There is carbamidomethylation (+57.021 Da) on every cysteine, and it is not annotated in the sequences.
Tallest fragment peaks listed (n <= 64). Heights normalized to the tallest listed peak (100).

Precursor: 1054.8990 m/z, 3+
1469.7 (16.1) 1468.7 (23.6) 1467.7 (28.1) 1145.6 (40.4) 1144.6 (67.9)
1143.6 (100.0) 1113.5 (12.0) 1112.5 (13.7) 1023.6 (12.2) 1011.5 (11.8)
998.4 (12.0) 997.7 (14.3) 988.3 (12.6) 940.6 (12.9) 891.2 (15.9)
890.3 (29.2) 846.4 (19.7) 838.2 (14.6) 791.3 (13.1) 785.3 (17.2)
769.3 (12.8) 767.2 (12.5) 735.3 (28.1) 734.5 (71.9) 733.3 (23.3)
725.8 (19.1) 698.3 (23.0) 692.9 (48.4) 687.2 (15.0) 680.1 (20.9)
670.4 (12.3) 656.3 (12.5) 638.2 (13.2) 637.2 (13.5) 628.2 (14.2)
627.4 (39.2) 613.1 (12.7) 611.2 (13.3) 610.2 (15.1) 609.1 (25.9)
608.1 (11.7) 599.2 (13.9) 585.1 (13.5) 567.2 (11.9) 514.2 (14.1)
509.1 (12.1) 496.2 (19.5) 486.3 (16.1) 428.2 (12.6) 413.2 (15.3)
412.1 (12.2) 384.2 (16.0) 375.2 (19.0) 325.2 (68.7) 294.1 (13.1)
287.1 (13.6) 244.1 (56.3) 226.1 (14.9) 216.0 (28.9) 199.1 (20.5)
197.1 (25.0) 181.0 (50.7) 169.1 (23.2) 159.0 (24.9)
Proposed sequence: SQAGGLLASAANAGNTPTLPVQPSLLSSALMPK
Match probability: 0.99
Modified residues: none
Molecular formula: C137H232N38O45S
Calculated monoisotopic mass: 3161.6754 Da
Precursor mass error: -0.1 ppm
Bond coverage: 16 of 32
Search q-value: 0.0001
Source protein: Protein tramtrack, alpha isoform (ttk, P42282)
Stretches of unproven order: S1-Q2, G4-L6, A10-A13, P17-L19, P20-Q22, P23-L25, S27-L30, P32-K33
Assigned peaks: 199.1 b2-NH3; 216.0 b2; 226.1 y2-H2O; 244.1 y2; 287.1 b3; 375.2 y3; 496.2 b6-H2O; 514.2 b6; 599.2 a7; 627.4 b7; 670.4 a8; 692.9 b16++; 698.3 b8; 733.3 y7; 734.5 y14++; 767.2 b9-H2O; 785.3 b9; 846.4 y8; 890.3 y17++; 940.6 y18++; 997.7 y19++; 1112.5 b13; 1113.5 b13 isotope; 1143.6 y11; 1144.6 y11 isotope; 1467.7 y14; 1468.7 y14 isotope

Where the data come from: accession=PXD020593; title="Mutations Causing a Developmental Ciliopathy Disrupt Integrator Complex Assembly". The study covers Drosophila melanogaster and Homo sapiens. Experimental condition: strain: S2. The enzyme used for digestion was trypsin. The instrument used was Orbitrap Fusion. Fragment masses are of low resolution, good to about 0.5 m/z.